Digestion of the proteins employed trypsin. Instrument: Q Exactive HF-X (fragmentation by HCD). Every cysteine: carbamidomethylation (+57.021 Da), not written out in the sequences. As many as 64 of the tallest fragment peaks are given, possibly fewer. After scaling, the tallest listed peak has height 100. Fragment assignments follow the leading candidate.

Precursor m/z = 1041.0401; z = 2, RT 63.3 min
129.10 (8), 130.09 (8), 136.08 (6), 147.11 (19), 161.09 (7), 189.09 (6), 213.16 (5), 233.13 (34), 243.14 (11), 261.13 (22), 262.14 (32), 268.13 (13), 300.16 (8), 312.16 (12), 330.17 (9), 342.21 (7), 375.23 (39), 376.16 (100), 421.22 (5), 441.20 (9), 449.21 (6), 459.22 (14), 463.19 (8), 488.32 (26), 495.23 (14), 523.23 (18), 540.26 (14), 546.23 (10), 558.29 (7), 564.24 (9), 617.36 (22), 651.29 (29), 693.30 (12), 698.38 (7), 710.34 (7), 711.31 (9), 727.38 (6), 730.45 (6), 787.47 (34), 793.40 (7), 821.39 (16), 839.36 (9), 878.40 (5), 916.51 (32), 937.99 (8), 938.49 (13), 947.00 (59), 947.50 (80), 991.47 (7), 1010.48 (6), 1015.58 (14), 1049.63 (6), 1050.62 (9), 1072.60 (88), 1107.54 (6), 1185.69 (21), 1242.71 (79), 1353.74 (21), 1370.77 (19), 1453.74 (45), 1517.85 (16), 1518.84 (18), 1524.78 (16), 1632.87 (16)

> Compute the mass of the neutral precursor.
Result 2080.066 Da; calc: (m/z − 1.00728) × 2.

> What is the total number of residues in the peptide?
The peptide is 19 residues long.

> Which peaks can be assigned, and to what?
147.11 -> y1, 262.14 -> y2, 375.23 -> y3, 488.32 -> y4, 617.36 -> y5, 730.45 -> y6, 787.47 -> y7, 916.51 -> y8, 1015.58 -> y9, 1072.60 -> y10, 1185.69 -> y11, 1242.71 -> y12, 1370.77 -> y13, 1517.85 -> y14, 1632.87 -> y15, 947.00 -> y17(2+), 189.09 -> b2, 449.21 -> b4, 564.24 -> b5, 711.31 -> b6, 839.36 -> b7, 129.10 -> y1-18, 130.09 -> y1-17, 1353.74 -> y13-17, 937.99 -> y17-18(2+), 938.49 -> y17-17(2+), 268.13 -> b3-18, 546.23 -> b5-18, 693.30 -> b6-18, 991.47 -> b9-18, 161.09 -> a2, 421.22 -> a4, 233.13 -> int PY-28, 243.14 -> int LE, 261.13 -> int PY, 300.16 -> int EGL, 342.21 -> int ILD, 376.16 -> int PYD, 463.19 -> int SPYD, 523.23 -> int PYDF, 651.29 -> int PYDFQ, 136.08 -> Y immonium, 947.50 -> y17(2+) iso1, 1518.84 -> y14 iso1

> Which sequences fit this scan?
{"TSPYDFQGLGVEGLEILDK": "confident, 99%"}
Further peaks fit a co-eluting peptide: ESLEVAPAVAEYLTFDAEK (2+), giving 330.17 -> b3, 459.22 -> b4, 558.29 -> b5, 710.34 -> y6, 1453.74 -> y13, 1524.78 -> y14